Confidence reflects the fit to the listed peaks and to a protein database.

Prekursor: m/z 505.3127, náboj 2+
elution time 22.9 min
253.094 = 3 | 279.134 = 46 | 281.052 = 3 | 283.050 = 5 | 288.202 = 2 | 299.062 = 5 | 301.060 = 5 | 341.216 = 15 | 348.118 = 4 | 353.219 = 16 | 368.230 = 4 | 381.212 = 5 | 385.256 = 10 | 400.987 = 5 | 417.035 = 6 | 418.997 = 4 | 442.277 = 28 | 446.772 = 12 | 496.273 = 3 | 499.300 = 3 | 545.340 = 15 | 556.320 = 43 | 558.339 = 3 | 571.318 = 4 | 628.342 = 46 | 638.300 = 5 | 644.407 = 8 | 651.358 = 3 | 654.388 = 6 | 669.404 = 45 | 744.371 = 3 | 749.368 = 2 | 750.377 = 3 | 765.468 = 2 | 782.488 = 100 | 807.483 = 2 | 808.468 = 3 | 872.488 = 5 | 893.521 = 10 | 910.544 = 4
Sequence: VQLIGNPIR
Est. probability: 0.99
Could also be: none close
Modified residues: none; Elemental formula: C45H80N14O12; Theoretical neutral mass: 1008.6080 Da; Explained intensity: 48%; From protein: UDP-N-acetylglucosamine--N-acetylmuramyl-(pentapeptide) pyrophosphoryl-undecaprenol N-acetylglucosamine transferase (murG, Q1D0T0); Position in protein: 158-166; Taxon: Myxococcus xanthus; Observed mass: 1008.611 Da; Residues the ladder does not order: I8-R9
Peak identities: {"288.202": "y2", "341.216": "b3", "368.230": "y3-17", "385.256": "y3", "499.300": "y4", "556.320": "y5", "669.404": "y6", "765.468": "y7-17", "782.488": "y7", "893.521": "y8-17", "910.544": "y8"}

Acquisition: Derived from Myxococcus xanthus DK 1622. Recorded for this sample: strain: DK1622 background; material: cells. Digestion of the proteins employed trypsin. Instrument: Orbitrap Exploris 480; fragmentation: HCD.